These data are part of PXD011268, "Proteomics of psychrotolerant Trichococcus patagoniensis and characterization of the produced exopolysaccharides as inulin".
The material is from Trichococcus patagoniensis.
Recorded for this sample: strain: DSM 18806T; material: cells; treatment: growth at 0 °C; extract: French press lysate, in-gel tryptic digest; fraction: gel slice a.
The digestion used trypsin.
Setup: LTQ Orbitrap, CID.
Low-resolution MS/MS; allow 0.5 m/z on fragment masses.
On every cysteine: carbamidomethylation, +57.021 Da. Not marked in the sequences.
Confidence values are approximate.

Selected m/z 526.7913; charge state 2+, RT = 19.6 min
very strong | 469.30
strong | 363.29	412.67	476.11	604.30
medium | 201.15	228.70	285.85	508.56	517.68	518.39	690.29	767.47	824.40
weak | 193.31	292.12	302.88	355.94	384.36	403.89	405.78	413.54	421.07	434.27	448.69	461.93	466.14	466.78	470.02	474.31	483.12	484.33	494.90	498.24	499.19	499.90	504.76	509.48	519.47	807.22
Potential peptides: {"DLGYKISTR": "very strong, 99%"}
Mods: none | Formula: C46H77N13O15 | Monoisotopic mass: 1051.5662 Da | Error: +1.7 ppm | Share of listed intensity explained: 79% | Bonds covered: 6 of 8 | Protein match: DNA-directed RNA polymerase subunit beta' (rpoC, A0A2T5IJC0) | Position in protein: 645-653 | Taxon: Trichococcus patagoniensis | Neutral mass: 1051.568 Da
Ions assigned: y3 at 363.29, y4 at 476.11, y5 at 604.30, y5++ at 302.88, y6 at 767.47, y6++ at 384.36, y7 at 824.40, y7++ at 412.67, y8++ at 469.30, b3 at 285.85, b6 at 690.29, y7-NH3 at 807.22, a2 at 201.15, a4 at 421.07, p-H2O++ at 517.68